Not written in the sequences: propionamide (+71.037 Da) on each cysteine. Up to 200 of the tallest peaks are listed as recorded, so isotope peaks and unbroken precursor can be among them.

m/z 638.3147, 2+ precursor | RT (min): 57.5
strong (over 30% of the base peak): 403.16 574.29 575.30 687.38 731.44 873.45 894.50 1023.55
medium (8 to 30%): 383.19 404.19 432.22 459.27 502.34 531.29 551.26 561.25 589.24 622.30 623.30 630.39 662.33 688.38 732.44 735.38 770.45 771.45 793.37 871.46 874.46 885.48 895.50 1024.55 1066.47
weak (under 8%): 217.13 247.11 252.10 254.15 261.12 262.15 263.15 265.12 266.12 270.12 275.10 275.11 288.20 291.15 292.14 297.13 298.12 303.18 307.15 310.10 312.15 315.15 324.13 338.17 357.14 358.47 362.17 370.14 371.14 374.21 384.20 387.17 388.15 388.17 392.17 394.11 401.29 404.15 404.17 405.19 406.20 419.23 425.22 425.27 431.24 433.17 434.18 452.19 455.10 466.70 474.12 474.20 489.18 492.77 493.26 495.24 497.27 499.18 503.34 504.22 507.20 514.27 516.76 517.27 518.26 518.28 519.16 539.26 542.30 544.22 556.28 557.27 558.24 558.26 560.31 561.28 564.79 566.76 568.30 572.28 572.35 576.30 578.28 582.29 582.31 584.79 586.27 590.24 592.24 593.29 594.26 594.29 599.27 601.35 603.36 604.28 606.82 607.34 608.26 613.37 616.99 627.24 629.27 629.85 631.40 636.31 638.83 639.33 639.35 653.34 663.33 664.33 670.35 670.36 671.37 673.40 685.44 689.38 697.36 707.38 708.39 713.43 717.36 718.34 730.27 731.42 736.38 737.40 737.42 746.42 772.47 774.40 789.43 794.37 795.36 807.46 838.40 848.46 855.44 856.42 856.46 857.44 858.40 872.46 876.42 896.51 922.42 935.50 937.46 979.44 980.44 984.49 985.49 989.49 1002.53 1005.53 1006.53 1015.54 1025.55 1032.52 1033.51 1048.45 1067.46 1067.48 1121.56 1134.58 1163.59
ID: [Glu->pyro-Glu]-EYQWIGLNDR
Match confidence: 0.75
Measured neutral mass: 1274.615 Da
Explained peaks: y3 +NDR (404.19), y4 +L (517.27), y5 +G (574.29), y6 +I (687.38), y7 +W (873.45), b2 +[Glu->pyro-Glu]-EY (275.10), b3 +Q (403.16), b4 +W (589.24), y3-NH3 (387.17), y5-H2O (556.28), y5-NH3 (557.27), y6-NH3 (670.35), y7-H2O (855.44), y7-NH3 (856.42), y8-NH3 (984.49), a2 (247.11), a4 (561.25), b3 13C (404.17), y3 13C (405.19), y4 13C (518.28), y5 13C (575.30), y5 13C2 (576.30), b4 13C (590.24), y6 13C (688.38), y7 13C (874.46), y8-NH3 13C (985.49)

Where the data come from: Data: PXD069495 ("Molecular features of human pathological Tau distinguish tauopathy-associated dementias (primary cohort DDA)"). The sample is from Homo sapiens. Sample details: material: cerebral cortex; clinical group: chronic traumatic encephalopathy; extract: sarkosyl-insoluble fraction. Protease used: trypsin. Recorded on timsTOF Pro.